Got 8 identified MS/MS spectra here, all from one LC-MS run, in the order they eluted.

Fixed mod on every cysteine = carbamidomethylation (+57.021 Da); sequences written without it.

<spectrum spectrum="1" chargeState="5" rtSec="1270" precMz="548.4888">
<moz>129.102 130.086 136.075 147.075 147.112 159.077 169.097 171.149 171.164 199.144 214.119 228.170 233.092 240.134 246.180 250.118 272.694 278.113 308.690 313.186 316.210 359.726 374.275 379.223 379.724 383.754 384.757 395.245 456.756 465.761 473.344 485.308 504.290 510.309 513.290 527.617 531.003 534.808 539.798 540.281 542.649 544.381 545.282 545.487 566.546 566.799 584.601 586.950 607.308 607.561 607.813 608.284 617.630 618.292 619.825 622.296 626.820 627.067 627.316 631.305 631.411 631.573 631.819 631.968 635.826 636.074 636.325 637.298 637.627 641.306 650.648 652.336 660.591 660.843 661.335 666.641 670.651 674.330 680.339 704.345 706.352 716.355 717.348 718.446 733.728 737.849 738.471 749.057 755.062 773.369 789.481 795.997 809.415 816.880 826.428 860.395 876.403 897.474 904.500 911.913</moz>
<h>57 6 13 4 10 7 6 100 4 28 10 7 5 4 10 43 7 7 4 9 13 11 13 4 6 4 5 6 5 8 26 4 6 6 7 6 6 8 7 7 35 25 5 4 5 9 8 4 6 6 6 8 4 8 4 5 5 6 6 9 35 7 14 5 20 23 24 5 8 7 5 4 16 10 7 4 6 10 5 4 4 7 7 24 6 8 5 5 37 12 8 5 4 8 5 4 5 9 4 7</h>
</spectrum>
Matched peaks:
- 129.102: y1-H2O
- 130.086: y1-NH3
- 136.075: immonium Y
- 147.112: y1
- 171.149: a2
- 199.144: b2
- 228.170: y2-H2O
- 246.180: y2
- 272.694: y5^2
- 313.186: b3
- 316.210: y6^2
- 359.726: y7^2
- 374.275: y3
- 395.245: y8^2
- 473.344: y4
- 544.381: y5
- 631.411: y6
- 650.648: b16^3
- 674.330: b17^3
- 718.446: y7
- 755.062: y20^3
- 789.481: y8
- 809.415: y21^3
- 904.500: y9
Proposed peptides: {"VVNYPKDNKRKM[+15.9949]DETDASSAVKVK": "98%"}
PTMs: oxidation on M12
Elemental formula: C116H196N34O40S
Protein match: TAR DNA-binding protein 43 (TARDBP, Q13148)
Organism: Homo sapiens
Neutral mass: 2737.408 Da
Cleavage: one end was not made by the enzyme
Residues the ladder does not order: P5-T15

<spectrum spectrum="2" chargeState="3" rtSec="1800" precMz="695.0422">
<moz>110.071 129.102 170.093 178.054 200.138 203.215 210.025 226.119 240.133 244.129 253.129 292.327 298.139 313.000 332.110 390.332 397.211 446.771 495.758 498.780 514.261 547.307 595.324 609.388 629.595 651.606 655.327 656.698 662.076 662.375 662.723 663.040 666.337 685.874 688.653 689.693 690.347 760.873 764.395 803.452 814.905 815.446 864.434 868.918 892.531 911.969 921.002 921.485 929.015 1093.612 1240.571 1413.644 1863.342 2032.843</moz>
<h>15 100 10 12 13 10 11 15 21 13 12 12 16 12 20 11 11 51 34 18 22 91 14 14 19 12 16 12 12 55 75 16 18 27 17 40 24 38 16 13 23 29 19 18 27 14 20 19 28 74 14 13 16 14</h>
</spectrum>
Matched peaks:
- 226.119: b2-NH3
- 446.771: b8-H3PO4^2
- 495.758: b8^2
- 498.780: y10^2
- 547.307: y11^2
- 662.375: precursor-H3PO4^3
- 764.395: y14^2
- 814.905: y15^2
- 864.434: y16^2
- 892.531: b8-H3PO4
- 921.002: y17^2
- 929.015: y18-H3PO4^2
- 1093.612: y11
Proposed peptides: {"KNIVTPRT[+79.9663]PPPSQGKGRGL": "85%", "another sequence or form": "15%"}
PTMs: phosphorylation on T8
Elemental formula: C87H152N29O28P
Protein match: Myelin basic protein (MBP, P02686)
Organism: Homo sapiens
Neutral mass: 2082.105 Da
Residues the ladder does not order: K1-N2, P6-T8, P10-L19

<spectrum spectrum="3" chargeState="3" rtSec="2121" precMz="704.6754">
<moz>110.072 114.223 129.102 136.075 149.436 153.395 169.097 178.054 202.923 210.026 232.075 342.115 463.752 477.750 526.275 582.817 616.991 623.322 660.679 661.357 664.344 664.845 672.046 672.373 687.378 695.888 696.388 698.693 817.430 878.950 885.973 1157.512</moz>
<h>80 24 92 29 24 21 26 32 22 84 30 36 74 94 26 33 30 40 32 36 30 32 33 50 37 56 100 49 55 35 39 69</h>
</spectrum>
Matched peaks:
- 110.072: immonium H
- 136.075: immonium Y
- 342.115: y2
- 477.750: b8^2
- 526.275: b9^2
- 582.817: b10^2
- 664.344: b11^2
- 664.845: b11^2 M+1
- 817.430: b7
- 1157.512: y9
Proposed peptides: {"RSPPLHEHPLYKDQACY as its M+1 isotope": "90%"}
PTMs: only the fixed ones
Elemental formula: C94H139N27O27S
Protein match: Large ribosomal subunit protein mL37 (MRPL37, Q9BZE1)
Organism: Homo sapiens
Neutral mass: 2111.004 Da (M+1 peak)
Residues the ladder does not order: R1-E7, K12-A15, C16-Y17

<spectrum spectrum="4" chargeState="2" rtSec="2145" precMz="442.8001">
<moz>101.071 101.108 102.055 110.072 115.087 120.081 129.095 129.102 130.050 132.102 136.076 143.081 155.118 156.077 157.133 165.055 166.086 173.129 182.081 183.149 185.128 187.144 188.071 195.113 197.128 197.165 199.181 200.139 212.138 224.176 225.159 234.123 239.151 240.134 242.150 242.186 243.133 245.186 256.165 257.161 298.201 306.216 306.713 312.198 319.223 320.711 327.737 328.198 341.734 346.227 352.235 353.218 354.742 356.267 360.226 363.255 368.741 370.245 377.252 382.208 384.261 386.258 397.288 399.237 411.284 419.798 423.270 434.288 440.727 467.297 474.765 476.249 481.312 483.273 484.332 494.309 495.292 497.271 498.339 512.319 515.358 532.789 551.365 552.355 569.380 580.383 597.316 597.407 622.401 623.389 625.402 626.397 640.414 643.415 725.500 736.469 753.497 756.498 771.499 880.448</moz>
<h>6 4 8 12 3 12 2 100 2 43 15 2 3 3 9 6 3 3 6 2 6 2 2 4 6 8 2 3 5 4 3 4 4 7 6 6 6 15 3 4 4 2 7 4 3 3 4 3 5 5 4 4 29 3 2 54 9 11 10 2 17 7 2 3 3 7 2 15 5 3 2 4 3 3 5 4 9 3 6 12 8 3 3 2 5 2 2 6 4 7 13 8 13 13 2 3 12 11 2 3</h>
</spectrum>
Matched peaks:
- 101.071: immonium Q
- 101.108: a1
- 132.102: y1
- 224.176: b2-H2O
- 225.159: b2-NH3
- 242.186: b2
- 245.186: y2
- 256.165: int(AAL)
- 312.198: b6-NH3^2
- 320.711: b6^2
- 328.198: int(QKA)
- 352.235: b3-H2O
- 353.218: b3-NH3
- 368.741: b7-NH3^2
- 370.245: b3
- 377.252: b7^2
- 384.261: int(KAAL)
- 399.237: int(QKAA)
- 434.288: precursor-NH3^2
- 481.312: b4-NH3
- 498.339: b4
- 515.358: y5
- 551.365: b5-H2O
- 552.355: b5-NH3
- 569.380: b5
- 622.401: b6-H2O
- 623.389: b6-NH3
- 640.414: b6
- 643.415: y6
- 725.500: a7
- 736.469: b7-NH3
- 753.497: b7
- 756.498: y7
Proposed peptides: {"KLQKAALL": "99%"}
PTMs: none
Elemental formula: C41H77N11O10
Protein match: Large ribosomal subunit protein eL14 (RPL14, P50914)
Organism: Homo sapiens
Neutral mass: 883.586 Da
Cleavage: one end was not made by the enzyme
Residues the ladder does not order: none

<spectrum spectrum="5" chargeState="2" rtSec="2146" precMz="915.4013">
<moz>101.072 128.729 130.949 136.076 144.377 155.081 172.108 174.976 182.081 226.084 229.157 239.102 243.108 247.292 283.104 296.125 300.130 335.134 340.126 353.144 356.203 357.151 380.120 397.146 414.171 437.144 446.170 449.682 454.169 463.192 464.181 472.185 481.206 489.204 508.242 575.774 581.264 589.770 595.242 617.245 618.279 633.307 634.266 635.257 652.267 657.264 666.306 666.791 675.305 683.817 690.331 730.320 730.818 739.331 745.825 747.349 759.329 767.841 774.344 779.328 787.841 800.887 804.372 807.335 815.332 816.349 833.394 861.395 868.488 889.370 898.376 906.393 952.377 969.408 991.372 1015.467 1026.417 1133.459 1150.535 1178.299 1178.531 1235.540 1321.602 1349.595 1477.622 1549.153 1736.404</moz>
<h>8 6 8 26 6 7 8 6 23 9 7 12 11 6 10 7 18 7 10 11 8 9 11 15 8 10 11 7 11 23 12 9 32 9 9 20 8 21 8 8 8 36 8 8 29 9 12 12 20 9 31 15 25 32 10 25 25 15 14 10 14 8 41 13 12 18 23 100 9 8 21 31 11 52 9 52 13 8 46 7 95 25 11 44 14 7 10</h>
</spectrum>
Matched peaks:
- 101.072: immonium Q
- 136.076: immonium Y
- 155.081: int(GP)
- 182.081: y1
- 239.102: y2
- 243.108: int(NQ)
- 296.125: y3
- 300.130: int(GNQ)
- 335.134: y4-H2O
- 353.144: y4
- 356.203: b4
- 357.151: int(GNQG)
- 463.192: int(YGNQ)
- 464.181: y5-NH3
- 481.206: y5
- 508.242: b13^2
- 581.264: b14-NH3^2
- 589.770: b14^2
- 595.242: y6
- 618.279: b15^2
- 633.307: b7
- 652.267: y7
- 666.791: b16-NH3^2
- 675.305: b16^2
- 690.331: b8
- 730.320: b9-NH3
- 730.818: b17-NH3^2
- 739.331: b17^2
- 747.349: b9
- 759.329: b18-NH3^2
- 767.841: b18^2
- 787.841: b19-NH3^2
- 804.372: b10
- 815.332: y8
- 816.349: b20-NH3^2
- 833.394: a11
- 861.395: b11
- 906.393: precursor-H2O^2
- 952.377: y10-NH3
- 969.408: y10
- 1015.467: b13
- 1026.417: y11
- 1150.535: a14
- 1178.531: b14
- 1235.540: b15
- 1321.602: a16
- 1349.595: b16
Proposed peptides: {"GGGR[+28.0313]GGYGGGGPGYGNQGGGY": "85%", "another sequence or form": "15%"}
PTMs: dimethylation on R4
Elemental formula: C77H108N26O27
Protein match: Heterogeneous nuclear ribonucleoproteins A2/B1 (HNRNPA2B1, P22626)
Organism: Homo sapiens
Neutral mass: 1828.788 Da
Residues the ladder does not order: G1-R4, G5-Y7, P12-G13

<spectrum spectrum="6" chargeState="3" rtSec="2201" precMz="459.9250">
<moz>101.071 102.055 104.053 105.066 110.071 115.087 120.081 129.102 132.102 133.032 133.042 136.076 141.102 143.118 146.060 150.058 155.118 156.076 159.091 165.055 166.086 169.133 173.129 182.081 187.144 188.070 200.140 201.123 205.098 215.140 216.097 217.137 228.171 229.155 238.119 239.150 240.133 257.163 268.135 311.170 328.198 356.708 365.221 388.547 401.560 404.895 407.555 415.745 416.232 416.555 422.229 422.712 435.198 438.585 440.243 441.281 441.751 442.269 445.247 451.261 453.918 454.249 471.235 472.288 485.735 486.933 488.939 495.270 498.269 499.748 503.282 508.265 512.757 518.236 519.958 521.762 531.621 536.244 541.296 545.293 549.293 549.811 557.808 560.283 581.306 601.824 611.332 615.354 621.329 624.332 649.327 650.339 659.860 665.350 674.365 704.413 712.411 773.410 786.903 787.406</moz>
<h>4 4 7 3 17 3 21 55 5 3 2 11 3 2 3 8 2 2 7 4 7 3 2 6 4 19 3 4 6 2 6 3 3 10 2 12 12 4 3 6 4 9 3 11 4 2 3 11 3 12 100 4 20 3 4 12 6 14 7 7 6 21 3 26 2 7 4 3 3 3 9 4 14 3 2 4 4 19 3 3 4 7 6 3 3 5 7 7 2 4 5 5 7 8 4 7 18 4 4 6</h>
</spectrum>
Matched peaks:
- 132.102: y1
- 136.076: immonium Y
- 215.140: y2-H2O
- 356.708: y6-NH3^2
- 365.221: y6^2
- 435.198: b3
- 453.918: precursor-H2O^3
- 454.249: precursor-NH3^3
- 472.288: y8^2
- 518.236: b4-H2O
- 536.244: b4
- 611.332: y10^2
- 615.354: y5-NH3
- 649.327: b5
- 712.411: y6-NH3
Proposed peptides: {"RYN[+0.9840]TLPSRRTL": "98%"}
PTMs: deamidation on N3
Elemental formula: C59H100N20O18
Protein match: Formin-like protein 2 (FMNL2, Q96PY5)
Organism: Homo sapiens
Neutral mass: 1376.753 Da
Residues the ladder does not order: Y2-N3, P6-T10

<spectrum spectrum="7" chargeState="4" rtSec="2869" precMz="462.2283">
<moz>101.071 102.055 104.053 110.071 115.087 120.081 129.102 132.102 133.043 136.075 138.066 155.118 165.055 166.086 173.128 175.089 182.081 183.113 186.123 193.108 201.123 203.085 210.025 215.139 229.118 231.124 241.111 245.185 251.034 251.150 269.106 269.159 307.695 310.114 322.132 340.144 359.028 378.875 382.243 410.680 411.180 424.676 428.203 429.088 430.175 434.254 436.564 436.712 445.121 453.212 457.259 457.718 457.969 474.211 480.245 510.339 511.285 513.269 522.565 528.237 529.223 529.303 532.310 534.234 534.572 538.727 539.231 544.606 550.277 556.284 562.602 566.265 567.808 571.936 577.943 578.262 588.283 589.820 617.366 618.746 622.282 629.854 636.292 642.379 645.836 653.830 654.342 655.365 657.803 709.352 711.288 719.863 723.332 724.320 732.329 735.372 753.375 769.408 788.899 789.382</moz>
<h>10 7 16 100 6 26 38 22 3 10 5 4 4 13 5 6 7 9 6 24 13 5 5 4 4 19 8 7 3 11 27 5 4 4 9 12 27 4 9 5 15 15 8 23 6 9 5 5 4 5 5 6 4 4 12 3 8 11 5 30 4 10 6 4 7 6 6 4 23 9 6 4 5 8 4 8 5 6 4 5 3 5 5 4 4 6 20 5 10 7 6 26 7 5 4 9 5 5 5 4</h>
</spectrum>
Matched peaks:
- 101.071: immonium Q
- 102.055: immonium E
- 104.053: immonium M
- 110.071: immonium H
- 132.102: y1
- 133.043: immonium C(cam)
- 241.111: a2
- 245.185: y2
- 269.106: b2
- 310.114: int(GDH)
- 322.132: b3-H2O
- 340.144: b3
- 378.875: y9^3
- 382.243: y3
- 411.180: b4
- 424.676: b8^2
- 457.718: precursor-NH3^4
- 457.969: precursor-NH3^4 M+1
- 474.211: b9^2
- 510.339: y4
- 538.727: b10^2
- 539.231: b10^2 M+1
- 567.808: y9^2
- 571.936: b15^3
- 618.746: b11^2
- 653.830: y11^2
- 709.352: y12-NH3^2
- 711.288: b7
- 732.329: b13^2
- 753.375: y13^2
- 788.899: y14^2
Proposed peptides: {"HMAAQGDHVECVKHLL as its M+1 isotope": "99%"}
PTMs: only the fixed ones
Elemental formula: C78H125N25O23S2
Protein match: Ankyrin-2 (ANK2, Q01484)
Organism: Homo sapiens
Neutral mass: 1844.884 Da (M+1 peak)
Residues the ladder does not order: H1-M2, G6-D7

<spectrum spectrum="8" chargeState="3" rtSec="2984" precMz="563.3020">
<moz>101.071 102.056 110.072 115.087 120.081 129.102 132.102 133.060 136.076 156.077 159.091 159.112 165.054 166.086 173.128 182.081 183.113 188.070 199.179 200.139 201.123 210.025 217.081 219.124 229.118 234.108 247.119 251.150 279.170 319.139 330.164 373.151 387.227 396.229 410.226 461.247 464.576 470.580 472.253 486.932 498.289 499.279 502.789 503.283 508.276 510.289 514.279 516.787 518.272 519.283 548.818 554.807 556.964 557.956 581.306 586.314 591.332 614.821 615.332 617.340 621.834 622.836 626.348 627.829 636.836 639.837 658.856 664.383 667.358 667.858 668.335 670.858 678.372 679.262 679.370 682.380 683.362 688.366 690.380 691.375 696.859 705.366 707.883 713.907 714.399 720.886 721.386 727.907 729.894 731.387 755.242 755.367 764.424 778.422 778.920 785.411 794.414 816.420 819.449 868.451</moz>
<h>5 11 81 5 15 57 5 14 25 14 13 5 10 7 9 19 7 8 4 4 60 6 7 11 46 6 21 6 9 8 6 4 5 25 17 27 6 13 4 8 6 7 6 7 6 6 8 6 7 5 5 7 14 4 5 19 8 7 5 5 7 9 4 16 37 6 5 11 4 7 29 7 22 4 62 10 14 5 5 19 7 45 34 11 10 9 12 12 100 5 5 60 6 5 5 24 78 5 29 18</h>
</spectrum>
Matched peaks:
- 102.056: immonium E
- 110.072: immonium H
- 136.076: immonium Y
- 182.081: y1
- 201.123: a2
- 229.118: b2
- 251.150: int(HI)
- 330.164: b3
- 410.226: b7^2
- 486.932: y13^3
- 510.289: b9^2
- 556.964: precursor-H2O^3
- 581.306: y5
- 621.834: y11-H2O^2
- 664.383: b6-H2O
- 668.335: y6
- 670.858: y12-NH3^2
- 679.370: y12^2
- 682.380: b6
- 720.886: y13-H2O^2
- 721.386: y13-NH3^2
- 729.894: y13^2
- 755.367: y7
- 785.411: y14-H2O^2
- 794.414: y14^2
- 819.449: b7
- 868.451: y8
Proposed peptides: {"VETPRVHISSVRSGY as its M+1 isotope": "99%"}
PTMs: none
Elemental formula: C73H119N23O23
Protein match: Neurofilament light polypeptide (NEFL, P07196)
Organism: Homo sapiens
Neutral mass: 1686.884 Da (M+1 peak)
Residues the ladder does not order: P4-V6, V11-G14

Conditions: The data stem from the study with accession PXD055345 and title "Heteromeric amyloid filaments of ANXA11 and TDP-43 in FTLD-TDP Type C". Species of origin: Homo sapiens. Conditions of this sample: material: prefrontal cortex, sarkosyl-insoluble filament extract; clinical group: FTLD-TDP type C; extract: sarkosyl-insoluble, chymotrypsin digest; fraction: 4. Proteins were subjected to digestion with chymotrypsin. Run on Q Exactive Plus, fragmented with HCD.